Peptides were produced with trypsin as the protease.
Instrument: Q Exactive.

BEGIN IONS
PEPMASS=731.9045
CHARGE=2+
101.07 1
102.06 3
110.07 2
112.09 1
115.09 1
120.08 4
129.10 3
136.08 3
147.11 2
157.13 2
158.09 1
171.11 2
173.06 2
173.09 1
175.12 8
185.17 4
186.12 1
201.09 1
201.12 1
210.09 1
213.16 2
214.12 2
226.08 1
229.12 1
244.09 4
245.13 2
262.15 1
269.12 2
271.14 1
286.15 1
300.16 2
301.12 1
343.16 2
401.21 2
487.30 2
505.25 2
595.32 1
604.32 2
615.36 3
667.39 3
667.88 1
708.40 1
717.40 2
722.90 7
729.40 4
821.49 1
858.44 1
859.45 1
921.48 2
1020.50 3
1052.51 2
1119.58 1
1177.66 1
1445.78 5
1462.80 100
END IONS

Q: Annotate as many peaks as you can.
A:
a1 102.06
imm. R-NH3 112.09
imm. F 120.08
y1-NH3 158.09
y1 175.12
y2-NH3 245.13
y2 262.15
b2-NH3 269.12
b2 286.15
y5 595.32
y11^2 667.39
y6 708.40
parent-H2O^2 722.90
y7 821.49
y10 1177.66
parent 1462.80

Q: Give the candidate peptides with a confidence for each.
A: ERLNELLSVFSR [near certain, 99%]

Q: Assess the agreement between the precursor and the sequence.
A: The calculated m/z equals 731.9043; accordingly, the error equals +0.3 ppm.